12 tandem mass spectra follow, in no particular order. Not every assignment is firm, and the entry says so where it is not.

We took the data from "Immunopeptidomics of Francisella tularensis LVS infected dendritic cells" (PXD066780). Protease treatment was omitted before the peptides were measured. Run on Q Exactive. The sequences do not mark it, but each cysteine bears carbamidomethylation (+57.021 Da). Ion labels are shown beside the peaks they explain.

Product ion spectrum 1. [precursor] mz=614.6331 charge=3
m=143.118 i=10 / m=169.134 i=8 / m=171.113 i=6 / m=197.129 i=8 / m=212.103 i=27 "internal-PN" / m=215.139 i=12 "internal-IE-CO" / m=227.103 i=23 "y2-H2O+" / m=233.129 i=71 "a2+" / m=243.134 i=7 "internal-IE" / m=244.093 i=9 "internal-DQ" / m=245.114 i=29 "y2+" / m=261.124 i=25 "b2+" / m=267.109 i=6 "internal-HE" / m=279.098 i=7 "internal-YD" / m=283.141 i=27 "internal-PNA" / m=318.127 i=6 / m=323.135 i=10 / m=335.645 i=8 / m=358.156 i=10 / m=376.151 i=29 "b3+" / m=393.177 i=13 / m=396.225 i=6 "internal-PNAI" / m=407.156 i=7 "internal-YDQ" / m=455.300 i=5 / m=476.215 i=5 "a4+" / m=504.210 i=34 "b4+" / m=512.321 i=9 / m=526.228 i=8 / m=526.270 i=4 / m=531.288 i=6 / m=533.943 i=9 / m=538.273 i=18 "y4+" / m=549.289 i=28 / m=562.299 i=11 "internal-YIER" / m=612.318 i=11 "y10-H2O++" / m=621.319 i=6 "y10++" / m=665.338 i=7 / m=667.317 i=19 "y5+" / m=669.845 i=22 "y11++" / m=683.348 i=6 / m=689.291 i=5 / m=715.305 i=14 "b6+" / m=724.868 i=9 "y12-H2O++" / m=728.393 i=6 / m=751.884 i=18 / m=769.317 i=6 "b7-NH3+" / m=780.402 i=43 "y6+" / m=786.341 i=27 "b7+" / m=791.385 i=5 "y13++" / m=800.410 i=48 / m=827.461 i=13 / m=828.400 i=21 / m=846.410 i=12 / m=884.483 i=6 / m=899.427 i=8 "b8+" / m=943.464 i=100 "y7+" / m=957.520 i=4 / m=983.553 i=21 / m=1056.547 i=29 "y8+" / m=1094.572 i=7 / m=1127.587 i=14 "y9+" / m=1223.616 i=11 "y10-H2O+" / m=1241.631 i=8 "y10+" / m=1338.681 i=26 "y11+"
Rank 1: PYDQPNAIYIERHEP - 99%
Modified residues: none | Elemental formula: C83H120N22O26 | Matched intensity: 69% | Order not shown by the fragments: P1-Y2, R12-H13, E14-P15

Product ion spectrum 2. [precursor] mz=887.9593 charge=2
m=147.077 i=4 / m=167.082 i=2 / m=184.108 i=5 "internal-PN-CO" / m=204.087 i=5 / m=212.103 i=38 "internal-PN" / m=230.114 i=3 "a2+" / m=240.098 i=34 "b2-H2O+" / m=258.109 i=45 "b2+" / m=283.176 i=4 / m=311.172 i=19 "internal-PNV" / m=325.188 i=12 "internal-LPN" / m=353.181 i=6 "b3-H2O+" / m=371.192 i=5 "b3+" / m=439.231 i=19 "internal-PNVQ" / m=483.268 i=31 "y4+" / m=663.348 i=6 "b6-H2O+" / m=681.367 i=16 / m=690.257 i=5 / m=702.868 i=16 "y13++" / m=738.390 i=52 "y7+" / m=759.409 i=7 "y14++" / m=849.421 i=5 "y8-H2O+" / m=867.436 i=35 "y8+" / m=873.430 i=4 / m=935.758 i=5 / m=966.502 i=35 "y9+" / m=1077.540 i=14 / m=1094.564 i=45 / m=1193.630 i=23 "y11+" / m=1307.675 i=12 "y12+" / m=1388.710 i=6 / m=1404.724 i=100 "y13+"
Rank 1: EQLPNVQVEGPTPNRP - 99%
Modified residues: none | Elemental formula: C76H123N23O26 | Matched intensity: 82% | Order not shown by the fragments: E1-Q2, V6-Q7, G10-T12, P13-P16

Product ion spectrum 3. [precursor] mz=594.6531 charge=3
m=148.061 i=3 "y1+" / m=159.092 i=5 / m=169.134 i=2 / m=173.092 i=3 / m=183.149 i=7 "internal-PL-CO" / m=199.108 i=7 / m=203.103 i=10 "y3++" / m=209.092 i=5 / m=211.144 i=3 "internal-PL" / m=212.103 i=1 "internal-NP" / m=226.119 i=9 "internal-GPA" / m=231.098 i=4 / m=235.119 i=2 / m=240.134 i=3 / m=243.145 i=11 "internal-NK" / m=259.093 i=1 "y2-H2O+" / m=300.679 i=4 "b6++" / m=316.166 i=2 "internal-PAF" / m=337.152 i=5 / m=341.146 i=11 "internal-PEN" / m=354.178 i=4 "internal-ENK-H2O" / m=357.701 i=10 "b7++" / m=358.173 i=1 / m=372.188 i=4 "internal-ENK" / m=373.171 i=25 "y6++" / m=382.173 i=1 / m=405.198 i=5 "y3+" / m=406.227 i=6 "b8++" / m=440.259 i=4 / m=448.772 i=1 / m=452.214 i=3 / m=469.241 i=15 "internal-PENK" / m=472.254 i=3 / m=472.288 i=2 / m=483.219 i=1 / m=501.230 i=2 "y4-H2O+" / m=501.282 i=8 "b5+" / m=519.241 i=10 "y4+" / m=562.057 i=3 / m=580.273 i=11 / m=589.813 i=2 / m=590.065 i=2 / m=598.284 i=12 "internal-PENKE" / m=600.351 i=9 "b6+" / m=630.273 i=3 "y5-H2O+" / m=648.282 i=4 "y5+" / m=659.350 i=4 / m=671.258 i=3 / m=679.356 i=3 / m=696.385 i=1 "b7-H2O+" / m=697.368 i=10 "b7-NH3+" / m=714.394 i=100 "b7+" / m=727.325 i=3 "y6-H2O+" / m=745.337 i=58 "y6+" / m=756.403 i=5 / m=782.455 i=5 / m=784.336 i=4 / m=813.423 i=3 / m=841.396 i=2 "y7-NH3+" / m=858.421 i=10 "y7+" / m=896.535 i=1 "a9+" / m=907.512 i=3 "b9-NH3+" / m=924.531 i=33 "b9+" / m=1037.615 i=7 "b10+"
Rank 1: KGPAFVNPLIPENKEE - 99%
Modified residues: none | Elemental formula: C81H128N20O25 | Matched intensity: 81% | Order not shown by the fragments: K1-F5, K14-E15

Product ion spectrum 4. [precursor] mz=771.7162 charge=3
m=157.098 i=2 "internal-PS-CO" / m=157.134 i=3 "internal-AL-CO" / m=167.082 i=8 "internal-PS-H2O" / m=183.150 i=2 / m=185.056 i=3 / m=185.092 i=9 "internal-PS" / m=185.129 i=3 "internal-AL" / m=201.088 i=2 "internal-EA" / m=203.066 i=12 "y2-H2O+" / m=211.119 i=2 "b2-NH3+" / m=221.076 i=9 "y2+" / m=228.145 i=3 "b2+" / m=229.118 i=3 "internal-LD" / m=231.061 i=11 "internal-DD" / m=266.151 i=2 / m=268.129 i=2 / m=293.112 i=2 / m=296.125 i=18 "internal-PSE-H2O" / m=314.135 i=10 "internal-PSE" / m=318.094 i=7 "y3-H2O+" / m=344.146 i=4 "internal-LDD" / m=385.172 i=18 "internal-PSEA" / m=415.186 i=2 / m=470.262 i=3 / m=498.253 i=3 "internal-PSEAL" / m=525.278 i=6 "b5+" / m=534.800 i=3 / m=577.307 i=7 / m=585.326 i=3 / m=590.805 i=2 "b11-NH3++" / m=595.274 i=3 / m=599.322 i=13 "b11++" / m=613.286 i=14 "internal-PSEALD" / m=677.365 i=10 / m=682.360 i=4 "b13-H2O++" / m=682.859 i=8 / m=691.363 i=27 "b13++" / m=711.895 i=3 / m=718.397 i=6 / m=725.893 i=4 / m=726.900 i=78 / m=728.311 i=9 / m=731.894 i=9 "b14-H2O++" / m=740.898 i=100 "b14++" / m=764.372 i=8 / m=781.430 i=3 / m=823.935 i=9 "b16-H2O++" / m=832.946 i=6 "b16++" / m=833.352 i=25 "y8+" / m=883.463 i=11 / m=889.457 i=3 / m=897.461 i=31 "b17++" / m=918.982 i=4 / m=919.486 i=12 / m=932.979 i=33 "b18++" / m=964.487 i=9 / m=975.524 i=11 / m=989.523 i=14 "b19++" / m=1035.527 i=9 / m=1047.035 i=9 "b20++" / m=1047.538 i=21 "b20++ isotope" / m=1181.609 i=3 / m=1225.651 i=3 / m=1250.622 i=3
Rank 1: ARAPETRSQVTPSVPSEALDDS - 90%
Modified residues: none | Elemental formula: C95H157N29O38 | Matched intensity: 67% | Order not shown by the fragments: A1-R2, A3-E5, T6-T11, P12-S13, P15-S16, D21-S22

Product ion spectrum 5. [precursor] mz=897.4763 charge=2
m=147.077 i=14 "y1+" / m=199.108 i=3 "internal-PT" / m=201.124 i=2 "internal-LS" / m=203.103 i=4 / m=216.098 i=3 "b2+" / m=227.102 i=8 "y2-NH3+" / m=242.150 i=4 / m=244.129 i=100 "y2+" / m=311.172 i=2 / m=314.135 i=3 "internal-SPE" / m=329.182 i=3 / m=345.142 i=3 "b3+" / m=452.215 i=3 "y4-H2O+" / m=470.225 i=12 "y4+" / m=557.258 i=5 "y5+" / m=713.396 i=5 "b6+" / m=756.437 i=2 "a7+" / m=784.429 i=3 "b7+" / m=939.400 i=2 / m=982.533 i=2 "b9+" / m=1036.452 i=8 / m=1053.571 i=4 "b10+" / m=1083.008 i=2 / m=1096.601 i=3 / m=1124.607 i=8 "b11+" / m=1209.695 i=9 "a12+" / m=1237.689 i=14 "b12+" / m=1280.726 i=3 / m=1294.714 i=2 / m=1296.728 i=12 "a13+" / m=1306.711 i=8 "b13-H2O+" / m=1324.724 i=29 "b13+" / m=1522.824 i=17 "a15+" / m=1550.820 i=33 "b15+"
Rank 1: SQELVRAPTAALSPEPQ - 99%
Modified residues: none | Elemental formula: C77H128N22O27 | Matched intensity: 90% | Order not shown by the fragments: S1-Q2, L4-R6, P8-T9, P14-E15

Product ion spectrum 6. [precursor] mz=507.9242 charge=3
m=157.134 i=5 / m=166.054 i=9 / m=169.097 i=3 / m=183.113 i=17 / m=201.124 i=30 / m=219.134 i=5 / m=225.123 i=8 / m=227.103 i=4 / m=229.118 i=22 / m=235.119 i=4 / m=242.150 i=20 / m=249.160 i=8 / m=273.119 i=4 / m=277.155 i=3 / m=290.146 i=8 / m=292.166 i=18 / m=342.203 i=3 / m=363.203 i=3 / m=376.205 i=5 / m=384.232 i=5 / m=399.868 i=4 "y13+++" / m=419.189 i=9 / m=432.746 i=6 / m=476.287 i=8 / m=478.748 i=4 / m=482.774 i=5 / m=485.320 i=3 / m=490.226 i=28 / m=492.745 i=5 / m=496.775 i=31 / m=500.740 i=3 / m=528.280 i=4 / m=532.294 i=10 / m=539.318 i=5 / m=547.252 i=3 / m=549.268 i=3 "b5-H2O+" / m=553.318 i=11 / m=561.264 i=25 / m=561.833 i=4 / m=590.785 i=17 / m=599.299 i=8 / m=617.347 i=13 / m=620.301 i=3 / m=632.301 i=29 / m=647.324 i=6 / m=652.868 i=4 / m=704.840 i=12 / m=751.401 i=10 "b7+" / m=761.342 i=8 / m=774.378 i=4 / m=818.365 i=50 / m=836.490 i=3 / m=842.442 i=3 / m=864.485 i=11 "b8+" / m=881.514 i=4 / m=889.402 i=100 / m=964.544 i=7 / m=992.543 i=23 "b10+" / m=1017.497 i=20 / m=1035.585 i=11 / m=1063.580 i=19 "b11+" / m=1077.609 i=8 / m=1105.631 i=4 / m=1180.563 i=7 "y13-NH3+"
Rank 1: LPNQNLALGAAGNPGD - 65%; DLLLNEGSM[+15.9949]GKNKS - 15%; other - 20%
The evidence is split between these peptides.

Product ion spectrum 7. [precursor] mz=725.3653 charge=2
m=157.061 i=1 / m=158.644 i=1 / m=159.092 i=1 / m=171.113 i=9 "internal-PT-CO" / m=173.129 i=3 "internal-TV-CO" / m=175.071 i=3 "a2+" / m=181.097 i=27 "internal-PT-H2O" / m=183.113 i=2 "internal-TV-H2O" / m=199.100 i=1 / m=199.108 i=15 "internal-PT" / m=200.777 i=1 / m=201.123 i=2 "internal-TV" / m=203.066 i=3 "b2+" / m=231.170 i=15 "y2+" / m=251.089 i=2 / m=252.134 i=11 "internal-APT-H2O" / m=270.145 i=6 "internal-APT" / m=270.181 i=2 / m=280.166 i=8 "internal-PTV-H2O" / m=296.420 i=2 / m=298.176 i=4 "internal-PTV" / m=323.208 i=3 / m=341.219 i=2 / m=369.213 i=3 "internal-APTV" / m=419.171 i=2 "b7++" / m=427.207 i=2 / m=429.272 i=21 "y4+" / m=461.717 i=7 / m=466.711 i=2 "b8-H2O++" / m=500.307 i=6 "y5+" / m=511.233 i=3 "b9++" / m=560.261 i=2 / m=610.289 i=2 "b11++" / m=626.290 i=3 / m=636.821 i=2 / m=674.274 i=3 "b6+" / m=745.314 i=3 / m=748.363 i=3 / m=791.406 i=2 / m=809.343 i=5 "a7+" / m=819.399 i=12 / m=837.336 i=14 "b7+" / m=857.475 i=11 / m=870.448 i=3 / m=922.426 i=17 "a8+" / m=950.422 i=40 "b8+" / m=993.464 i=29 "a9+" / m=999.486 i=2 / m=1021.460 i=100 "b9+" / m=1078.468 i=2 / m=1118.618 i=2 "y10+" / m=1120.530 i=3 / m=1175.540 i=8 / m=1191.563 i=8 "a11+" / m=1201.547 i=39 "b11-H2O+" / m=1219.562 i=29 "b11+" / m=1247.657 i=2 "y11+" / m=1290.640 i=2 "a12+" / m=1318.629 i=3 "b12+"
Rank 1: SDEGERYIAPTVL - 99%
Modified residues: none | Elemental formula: C63H100N16O23 | Matched intensity: 84% | Order not shown by the fragments: S1-D2, G4-R6, P10-T11

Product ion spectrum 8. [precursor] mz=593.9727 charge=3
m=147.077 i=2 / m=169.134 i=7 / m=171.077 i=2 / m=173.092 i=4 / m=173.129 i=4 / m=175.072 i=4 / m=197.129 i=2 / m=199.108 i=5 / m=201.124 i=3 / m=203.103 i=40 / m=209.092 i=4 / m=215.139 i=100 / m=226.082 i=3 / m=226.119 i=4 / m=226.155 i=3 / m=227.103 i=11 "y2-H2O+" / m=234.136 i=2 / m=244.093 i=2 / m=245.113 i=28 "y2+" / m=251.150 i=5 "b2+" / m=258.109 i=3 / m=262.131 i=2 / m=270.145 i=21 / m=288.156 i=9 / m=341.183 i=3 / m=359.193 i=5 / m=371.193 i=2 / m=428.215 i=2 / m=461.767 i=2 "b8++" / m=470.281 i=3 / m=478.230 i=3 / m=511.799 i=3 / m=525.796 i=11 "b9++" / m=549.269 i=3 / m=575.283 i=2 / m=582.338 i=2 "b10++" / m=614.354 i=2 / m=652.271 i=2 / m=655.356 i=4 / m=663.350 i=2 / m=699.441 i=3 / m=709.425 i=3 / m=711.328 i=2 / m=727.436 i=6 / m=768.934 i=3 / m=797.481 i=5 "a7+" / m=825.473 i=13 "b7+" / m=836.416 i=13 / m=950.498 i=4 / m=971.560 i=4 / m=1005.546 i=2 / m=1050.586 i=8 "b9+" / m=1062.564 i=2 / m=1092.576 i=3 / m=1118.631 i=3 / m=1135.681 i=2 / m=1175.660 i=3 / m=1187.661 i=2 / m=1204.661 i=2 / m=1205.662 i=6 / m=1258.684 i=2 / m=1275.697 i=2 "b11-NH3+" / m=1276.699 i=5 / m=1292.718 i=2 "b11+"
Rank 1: LHLRFSAPQIENEPE - 99%
Modified residues: none | Elemental formula: C79H122N22O25 | Matched intensity: 21% | Order not shown by the fragments: L1-H2, L3-A7, N12-E13, P14-E15

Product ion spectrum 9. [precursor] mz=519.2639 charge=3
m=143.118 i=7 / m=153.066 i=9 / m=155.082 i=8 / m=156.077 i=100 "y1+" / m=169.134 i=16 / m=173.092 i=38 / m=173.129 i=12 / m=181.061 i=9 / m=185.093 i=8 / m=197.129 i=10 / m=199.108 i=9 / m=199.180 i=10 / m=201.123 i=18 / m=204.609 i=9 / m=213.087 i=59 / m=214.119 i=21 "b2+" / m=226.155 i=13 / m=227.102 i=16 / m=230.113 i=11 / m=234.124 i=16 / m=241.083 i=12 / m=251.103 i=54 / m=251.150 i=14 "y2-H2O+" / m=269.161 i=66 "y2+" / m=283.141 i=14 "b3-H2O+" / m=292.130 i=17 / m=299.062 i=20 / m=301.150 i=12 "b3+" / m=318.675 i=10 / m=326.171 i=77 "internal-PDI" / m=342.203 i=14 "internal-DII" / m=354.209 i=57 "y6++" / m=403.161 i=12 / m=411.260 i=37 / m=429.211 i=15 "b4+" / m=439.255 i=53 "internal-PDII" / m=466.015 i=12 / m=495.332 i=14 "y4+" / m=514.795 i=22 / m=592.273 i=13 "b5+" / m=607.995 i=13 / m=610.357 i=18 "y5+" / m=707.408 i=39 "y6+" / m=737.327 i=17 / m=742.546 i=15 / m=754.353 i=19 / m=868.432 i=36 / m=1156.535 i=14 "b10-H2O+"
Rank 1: VNSQYQEPDIIIH - 99%
Modified residues: none | Elemental formula: C69H106N18O23 | Matched intensity: 49% | Order not shown by the fragments: V1-N2, Q6-E7

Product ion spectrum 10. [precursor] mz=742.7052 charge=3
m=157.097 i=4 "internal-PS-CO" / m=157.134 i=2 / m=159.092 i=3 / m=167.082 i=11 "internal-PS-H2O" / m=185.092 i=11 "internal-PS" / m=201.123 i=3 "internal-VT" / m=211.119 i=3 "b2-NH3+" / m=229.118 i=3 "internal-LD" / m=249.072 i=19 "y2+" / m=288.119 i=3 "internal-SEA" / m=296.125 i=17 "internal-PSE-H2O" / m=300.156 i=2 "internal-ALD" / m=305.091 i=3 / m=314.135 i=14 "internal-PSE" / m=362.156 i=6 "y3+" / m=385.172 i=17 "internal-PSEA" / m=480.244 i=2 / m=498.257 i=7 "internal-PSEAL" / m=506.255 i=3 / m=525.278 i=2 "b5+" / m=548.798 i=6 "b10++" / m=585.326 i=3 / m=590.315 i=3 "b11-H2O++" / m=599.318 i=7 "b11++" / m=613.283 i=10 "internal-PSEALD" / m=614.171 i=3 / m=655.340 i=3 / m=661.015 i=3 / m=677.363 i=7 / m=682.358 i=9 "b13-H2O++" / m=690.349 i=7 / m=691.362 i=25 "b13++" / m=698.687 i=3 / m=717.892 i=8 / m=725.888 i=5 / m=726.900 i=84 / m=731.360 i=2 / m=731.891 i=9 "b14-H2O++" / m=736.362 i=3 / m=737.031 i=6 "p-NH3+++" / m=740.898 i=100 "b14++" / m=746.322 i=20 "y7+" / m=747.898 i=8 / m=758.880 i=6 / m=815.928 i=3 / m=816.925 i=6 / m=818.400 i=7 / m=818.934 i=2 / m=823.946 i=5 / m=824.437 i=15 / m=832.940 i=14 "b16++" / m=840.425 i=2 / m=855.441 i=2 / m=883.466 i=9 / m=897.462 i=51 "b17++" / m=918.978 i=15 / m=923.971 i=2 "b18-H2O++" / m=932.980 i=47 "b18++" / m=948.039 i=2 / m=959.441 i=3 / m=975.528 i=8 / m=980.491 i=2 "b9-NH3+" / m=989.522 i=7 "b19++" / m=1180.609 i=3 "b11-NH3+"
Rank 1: ARAPETRSQVTPSVPSEALDD - 90%
Modified residues: none | Elemental formula: C92H152N28O36 | Matched intensity: 65% | Order not shown by the fragments: A1-E5, T6-V10, P12-S13, P15-S16

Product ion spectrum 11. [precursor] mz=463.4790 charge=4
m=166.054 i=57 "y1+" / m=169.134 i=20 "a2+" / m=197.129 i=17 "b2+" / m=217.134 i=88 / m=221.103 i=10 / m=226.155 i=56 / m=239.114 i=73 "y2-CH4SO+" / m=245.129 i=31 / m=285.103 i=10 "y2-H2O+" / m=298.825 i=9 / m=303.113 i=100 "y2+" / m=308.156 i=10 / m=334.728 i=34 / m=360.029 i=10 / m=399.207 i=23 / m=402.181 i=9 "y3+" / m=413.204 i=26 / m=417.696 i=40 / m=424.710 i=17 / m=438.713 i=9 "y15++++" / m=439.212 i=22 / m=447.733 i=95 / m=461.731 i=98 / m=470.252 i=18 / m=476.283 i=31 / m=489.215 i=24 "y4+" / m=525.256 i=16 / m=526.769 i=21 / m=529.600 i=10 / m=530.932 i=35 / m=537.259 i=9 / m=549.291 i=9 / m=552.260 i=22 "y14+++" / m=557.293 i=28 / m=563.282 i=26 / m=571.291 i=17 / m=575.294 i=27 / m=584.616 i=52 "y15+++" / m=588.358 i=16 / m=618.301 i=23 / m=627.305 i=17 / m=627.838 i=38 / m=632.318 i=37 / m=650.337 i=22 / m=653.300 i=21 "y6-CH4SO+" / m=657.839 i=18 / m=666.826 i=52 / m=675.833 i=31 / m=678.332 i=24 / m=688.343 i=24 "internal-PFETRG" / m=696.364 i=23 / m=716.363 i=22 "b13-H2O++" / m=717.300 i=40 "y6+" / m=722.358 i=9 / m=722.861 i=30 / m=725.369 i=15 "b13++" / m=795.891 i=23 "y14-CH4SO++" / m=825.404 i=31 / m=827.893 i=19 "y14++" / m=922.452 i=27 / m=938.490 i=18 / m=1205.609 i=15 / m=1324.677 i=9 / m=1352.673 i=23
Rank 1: VPFETRGPHINNSVHM[+15.9949] - 90%
Modified residues: oxidation on M16 | Elemental formula: C80H123N25O24S | Matched intensity: 30% | Order not shown by the fragments: F3-I10

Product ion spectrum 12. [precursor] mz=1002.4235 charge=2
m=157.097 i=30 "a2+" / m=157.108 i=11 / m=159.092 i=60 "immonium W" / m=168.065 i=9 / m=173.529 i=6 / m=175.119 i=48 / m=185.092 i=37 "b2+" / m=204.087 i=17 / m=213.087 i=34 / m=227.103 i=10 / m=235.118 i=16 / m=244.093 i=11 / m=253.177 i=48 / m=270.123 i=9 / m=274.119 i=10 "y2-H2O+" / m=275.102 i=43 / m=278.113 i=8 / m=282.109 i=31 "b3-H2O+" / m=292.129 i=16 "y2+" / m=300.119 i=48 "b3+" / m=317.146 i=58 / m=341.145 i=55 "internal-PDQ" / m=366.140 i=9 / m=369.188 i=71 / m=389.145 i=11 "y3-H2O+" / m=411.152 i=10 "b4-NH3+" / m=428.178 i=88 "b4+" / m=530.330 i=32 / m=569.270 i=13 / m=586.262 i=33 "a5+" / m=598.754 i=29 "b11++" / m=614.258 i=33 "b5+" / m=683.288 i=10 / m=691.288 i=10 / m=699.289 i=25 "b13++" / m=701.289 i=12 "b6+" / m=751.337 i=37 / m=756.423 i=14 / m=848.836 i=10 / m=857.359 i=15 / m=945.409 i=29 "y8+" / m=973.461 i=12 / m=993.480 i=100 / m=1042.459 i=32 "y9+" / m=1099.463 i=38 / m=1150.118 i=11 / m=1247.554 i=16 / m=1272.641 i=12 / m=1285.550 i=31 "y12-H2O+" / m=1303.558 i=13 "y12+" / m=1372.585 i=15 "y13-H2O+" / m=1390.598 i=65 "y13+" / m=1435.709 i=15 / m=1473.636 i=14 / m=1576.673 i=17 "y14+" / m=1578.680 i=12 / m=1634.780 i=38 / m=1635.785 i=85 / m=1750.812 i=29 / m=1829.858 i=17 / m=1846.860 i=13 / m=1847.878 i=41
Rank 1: SPDQWSSSSPHSNISDWS - 99%
Modified residues: none | Elemental formula: C85H118N24O33 | Matched intensity: 42% | Order not shown by the fragments: S1-P2, S12-N13, I14-D16, W17-S18